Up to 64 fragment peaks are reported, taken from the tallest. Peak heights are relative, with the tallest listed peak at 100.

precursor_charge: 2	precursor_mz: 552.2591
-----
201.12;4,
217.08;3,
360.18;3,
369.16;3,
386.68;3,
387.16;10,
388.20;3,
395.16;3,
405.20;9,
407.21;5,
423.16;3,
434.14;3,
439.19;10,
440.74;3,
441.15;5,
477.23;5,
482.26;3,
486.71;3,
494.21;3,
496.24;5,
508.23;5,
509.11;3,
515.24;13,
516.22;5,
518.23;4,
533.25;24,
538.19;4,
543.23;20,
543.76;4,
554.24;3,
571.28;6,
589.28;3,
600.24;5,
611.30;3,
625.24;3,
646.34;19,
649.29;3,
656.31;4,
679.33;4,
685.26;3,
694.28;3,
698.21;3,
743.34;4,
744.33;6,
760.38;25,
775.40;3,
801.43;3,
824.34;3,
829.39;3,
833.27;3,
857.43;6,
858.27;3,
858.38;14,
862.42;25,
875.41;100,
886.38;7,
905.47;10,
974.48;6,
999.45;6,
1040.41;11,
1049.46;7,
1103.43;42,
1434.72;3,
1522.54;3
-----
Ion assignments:
  405.20 y3 +EEK
  533.25 y4 +Q
  646.34 y5 +L
  760.38 y6 +N
  875.41 y7 +D
  974.48 y8 +V
  515.24 y4-H2O
  516.22 y4-NH3
  858.38 y7-NH3
  441.15 b4-NH3
  554.24 b5-NH3
Peptide: EVDNLQEEK (0.99)
Formula: C45H74N12O20; Calculated monoisotopic mass: 1102.5142 Da; Precursor error: -9.6 ppm; Intensity explained: 43%; Bond coverage: 6 of 8; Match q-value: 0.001; Protein match: Uncharacterized protein (PDIGIT_LOCUS4824, A0A9W4XNP3); Species: Periconia digitata; Observed mass: 1102.504 Da; Residues the ladder does not order: E7-K9

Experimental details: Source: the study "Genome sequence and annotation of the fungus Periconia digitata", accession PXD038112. The sample comes from Periconia digitata. Conditions of this sample: strain: Y3 (CNCM I-4278); material: mycelium. Digestion was done with trypsin. Note that the instrument was timsTOF Pro.